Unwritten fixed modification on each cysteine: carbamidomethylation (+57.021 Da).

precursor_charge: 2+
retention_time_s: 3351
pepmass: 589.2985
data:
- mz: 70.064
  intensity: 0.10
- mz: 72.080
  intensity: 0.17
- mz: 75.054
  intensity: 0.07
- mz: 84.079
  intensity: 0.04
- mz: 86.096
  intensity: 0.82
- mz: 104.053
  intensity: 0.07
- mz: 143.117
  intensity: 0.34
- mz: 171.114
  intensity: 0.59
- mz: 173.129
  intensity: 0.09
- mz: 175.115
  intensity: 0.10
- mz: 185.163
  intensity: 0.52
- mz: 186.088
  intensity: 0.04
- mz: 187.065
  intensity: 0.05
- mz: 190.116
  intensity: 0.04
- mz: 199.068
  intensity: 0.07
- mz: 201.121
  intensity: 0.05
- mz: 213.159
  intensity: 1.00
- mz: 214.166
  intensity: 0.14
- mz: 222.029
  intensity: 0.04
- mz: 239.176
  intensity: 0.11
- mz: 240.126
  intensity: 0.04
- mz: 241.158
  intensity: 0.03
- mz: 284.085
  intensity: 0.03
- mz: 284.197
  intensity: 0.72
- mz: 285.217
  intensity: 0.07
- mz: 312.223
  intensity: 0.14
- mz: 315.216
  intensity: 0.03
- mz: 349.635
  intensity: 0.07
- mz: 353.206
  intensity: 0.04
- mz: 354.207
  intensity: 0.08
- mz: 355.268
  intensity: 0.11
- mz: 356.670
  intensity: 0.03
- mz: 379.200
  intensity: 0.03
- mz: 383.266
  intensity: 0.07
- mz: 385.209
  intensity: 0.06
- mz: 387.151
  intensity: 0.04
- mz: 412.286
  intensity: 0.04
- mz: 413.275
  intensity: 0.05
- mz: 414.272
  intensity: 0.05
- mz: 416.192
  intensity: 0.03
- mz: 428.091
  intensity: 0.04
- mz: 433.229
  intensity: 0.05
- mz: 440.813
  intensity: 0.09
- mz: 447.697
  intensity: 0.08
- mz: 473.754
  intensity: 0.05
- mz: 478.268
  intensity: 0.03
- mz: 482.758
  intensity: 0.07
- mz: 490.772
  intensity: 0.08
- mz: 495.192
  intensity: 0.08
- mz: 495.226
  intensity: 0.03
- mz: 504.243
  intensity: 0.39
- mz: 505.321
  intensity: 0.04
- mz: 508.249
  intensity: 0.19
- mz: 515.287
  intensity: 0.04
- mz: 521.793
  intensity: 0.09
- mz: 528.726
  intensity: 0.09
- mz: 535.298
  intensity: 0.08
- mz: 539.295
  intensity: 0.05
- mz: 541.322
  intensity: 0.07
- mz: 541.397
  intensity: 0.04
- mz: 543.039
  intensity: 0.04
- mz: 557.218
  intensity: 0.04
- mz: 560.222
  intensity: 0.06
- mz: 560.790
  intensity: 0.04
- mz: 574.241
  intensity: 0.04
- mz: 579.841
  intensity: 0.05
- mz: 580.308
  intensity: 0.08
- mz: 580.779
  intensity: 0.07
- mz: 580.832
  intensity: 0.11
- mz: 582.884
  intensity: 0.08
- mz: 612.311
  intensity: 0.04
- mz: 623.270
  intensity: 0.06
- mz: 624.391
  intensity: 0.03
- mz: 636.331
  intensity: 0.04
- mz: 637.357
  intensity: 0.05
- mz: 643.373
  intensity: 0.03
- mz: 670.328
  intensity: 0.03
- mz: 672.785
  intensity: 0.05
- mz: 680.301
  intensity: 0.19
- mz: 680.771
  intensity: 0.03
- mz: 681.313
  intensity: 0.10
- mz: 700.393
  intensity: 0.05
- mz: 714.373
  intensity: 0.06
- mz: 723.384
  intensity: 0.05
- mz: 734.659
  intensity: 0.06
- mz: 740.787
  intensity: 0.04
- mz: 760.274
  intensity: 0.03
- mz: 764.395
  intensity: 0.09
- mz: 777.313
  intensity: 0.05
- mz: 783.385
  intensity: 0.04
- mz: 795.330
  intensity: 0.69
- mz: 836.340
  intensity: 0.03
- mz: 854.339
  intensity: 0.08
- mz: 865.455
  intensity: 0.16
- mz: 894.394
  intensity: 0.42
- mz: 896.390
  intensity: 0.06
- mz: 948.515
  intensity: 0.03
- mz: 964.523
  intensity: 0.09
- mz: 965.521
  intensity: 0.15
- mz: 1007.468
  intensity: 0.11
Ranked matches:
1. GILVDGDEGFR - 0.99
Modified residues: none
Precursor mass error: +4.2 ppm
Cleavages seen: 7 of 10
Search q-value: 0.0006
Species: Haloferax mediterranei
Measured neutral mass: 1176.582 Da
Identified fragments: imm. V (72.080); imm. L/I (86.096); a2 (143.117); b2 (171.114); b3 (284.197); a4 (355.268); b4 (383.266); int. LVDG (385.209); int. VDGD (387.151); y8(2+) (447.697); y9(2+) (504.243); y4 (508.249); y10(2+) (560.790); p-17(2+) (580.779); y5 (623.270); b7 (670.328); y6 (680.301); y7-18 (777.313); y7 (795.330); y8 (894.394); y9 (1007.468)
Probably co-isolated: VLVTGATGFVGR (2+, m/z 588.84): b2 (213.159); b4 (413.275); y5 (535.298); y9 (865.455); y10 (964.523)

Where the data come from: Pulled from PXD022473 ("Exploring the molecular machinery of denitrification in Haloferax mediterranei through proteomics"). The origin of the sample is Haloferax mediterranei ATCC 33500. Sample conditions: strain: R-4 (ATCC 33500); material: membrane fraction (detergent micelles); genotype: wild type; treatment: anaerobic with 50 mM nitrate (denitrifying); time: 6 days anaerobic incubation; medium: 20% salt water with 0.5% yeast extract; extract: Triton X-100 solubilised membrane proteins; method: reversed-phase peptide LC, positive ESI QTOF, Auto MS/MS. Peptides were generated by digestion with trypsin. The method of fragmentation was CID.